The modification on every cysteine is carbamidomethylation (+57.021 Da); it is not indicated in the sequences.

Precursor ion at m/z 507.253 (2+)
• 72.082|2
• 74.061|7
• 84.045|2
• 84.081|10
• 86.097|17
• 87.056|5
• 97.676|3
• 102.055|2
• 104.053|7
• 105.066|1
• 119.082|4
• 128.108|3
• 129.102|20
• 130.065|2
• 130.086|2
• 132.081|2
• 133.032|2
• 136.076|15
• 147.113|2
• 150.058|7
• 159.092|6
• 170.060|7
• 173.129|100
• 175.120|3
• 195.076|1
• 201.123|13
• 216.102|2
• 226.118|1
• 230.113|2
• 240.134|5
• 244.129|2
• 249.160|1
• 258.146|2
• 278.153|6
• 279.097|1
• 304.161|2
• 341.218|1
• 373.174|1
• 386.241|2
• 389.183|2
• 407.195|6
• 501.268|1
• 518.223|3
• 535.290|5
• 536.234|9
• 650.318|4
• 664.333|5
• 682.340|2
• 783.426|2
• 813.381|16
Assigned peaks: 173.129 a2; 86.097 immonium L/I; 813.381 y6; 136.076 immonium Y; 201.123 b2; 84.081 immonium K-NH3; 536.234 int. YDKE; 150.058 y1; 104.053 immonium M; 407.195 y3; 278.153 y2; 240.134 int. KE-H2O; 535.290 y4; 650.318 y5; 244.129 int. DK; 386.241 int. KEK; 304.161 b5(2+); 389.183 y3-H2O; 102.055 immonium E; 258.146 int. KE; 84.045 immonium E-H2O; 373.174 int. DKE; 501.268 int. DKEK; 279.097 int. YD
Top candidate: SIYDKEKM (secure, 99%)
Mods: none | Molecular formula: C44H72N10O15S | Calculated mass: 1012.4899 Da | Explained intensity: 73% | Bond coverage: 6 of 7 | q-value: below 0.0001 | Source protein: 2-oxoisovalerate dehydrogenase subunit alpha (LtaPh_2116300, A0A640KG17) | Protein positions: 472-479 | Species: Leishmania tarentolae | Measured neutral mass: 1012.491 Da | Stretches of unproven order: S1-I2

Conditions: Species in the dataset: Leishmania tarentolae and Trypanosoma cruzi cruzi. Digestion: trypsin. Fragmentation by HCD; spectra measured on Q Exactive.